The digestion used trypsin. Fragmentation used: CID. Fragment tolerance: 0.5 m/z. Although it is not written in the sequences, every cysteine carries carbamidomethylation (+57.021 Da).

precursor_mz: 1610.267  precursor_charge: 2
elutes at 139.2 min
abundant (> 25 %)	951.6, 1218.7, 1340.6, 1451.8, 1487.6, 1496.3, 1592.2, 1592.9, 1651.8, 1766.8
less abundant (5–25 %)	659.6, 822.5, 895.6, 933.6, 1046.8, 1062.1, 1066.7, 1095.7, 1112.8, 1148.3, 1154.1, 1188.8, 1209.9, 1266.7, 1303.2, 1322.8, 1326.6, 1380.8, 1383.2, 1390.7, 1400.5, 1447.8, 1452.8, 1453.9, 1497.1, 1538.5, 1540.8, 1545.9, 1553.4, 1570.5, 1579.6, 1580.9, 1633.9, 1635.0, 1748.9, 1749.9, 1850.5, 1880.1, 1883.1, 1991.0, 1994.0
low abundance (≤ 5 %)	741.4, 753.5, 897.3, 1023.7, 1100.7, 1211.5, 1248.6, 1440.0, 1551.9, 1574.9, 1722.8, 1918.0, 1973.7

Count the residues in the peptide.
28 residues in total.

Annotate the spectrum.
[(659.6, "y5"), (822.5, "y6"), (951.6, "y7"), (1066.7, "y8"), (1266.7, "y10"), (1380.8, "y11"), (1451.8, "y12"), (1580.9, "y13"), (1651.8, "y14"), (1766.8, "y15"), (1880.1, "y16"), (1062.1, "y18++"), (1154.1, "y20++"), (1218.7, "y21++"), (1326.6, "y23++"), (1383.2, "y24++"), (1447.8, "y25++"), (1496.3, "y26++"), (1545.9, "y27++"), (1340.6, "b12"), (933.6, "y7-H2O"), (1248.6, "y10-H2O"), (1633.9, "y14-H2O"), (1635.0, "y14-NH3"), (1748.9, "y15-H2O"), (1749.9, "y15-NH3"), (1991.0, "y17-H2O"), (895.6, "b8-H2O"), (1322.8, "b12-H2O"), (1551.9, "b14-NH3"), (1540.8, "a14"), (1452.8, "y12 13C")]

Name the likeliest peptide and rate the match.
{"EVPELTDEIANELDAEANTVDEYKENLR": "99%"}

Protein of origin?
Trigger factor (tig, A6QHK9), residues 246 to 273.

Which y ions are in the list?
y5, y6, y7, y8, y10, y11, y12, y13, y14, y15, y16, y18, y20, y21, y23, y24, y25, y26 and y27.

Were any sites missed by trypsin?
1; cleavage was missed after K24.

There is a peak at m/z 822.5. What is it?
The annotation at m/z 822.5 is y6, which stands for the last 6 residues (YKENLR), charge 1+.